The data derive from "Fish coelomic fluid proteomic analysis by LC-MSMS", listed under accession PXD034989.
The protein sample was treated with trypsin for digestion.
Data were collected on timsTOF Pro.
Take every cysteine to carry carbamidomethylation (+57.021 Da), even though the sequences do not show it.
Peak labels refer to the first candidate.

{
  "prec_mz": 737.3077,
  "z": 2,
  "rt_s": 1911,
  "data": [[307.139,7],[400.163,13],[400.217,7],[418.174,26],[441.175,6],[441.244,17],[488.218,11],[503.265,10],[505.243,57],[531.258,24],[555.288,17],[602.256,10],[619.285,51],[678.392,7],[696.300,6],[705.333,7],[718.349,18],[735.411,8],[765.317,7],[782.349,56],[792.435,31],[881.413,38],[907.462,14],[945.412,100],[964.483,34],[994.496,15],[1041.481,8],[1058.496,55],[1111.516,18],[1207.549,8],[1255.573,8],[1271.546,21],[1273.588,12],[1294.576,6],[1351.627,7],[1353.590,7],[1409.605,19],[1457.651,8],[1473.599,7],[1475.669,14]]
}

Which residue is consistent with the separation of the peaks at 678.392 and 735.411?
The gap amounts to 57.019; the matching residue is glycine (G) at residue mass 57.021.

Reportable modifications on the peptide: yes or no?
Yes, the peptide bears oxidation on M4.

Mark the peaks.
678.392 is y6 | 735.411 is y7 | 792.435 is y8 | 907.462 is y9 | 964.483 is y10 | 1111.516 is y11 | 1207.549 is y12-64 | 1271.546 is y12 | 1294.576 is y13-64 | 1473.599 is precursor

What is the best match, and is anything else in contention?
DSCM[Oxidation]GDGGGAYVLR
Probability: 99%
Competing matches: -